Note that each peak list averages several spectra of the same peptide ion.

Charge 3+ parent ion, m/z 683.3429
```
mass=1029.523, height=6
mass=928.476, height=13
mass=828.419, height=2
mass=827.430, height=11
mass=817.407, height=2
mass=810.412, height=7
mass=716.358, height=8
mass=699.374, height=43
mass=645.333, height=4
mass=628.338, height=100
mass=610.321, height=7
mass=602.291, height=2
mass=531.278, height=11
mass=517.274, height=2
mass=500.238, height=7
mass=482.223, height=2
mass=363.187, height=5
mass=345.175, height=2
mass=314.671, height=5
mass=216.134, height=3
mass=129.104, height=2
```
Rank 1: SKETAGAATTTTTQAPPASEK [99%]
Molecular formula: C84H142N24O35
Monoisotopic mass: 2047.0069 Da
Share of listed intensity explained: 100%
Cleavages seen: 13 of 20
Explained peaks:
628.338	y6
699.374	y7
928.476	y9
827.430	y8
531.278	y5
716.358	b8
810.412	y8-NH3
500.238	b5-NH3
610.321	y6-H2O
1029.523	y10
314.671	y6++
363.187	y3
645.333	b7
216.134	b2
817.407	b9
482.223	int. PPASE
129.104	y1-H2O
828.419	y8 isotope
345.175	b3
602.291	b13-H2O++
517.274	b5

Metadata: Sample species: Zea mays. Which fragmentation method? CID.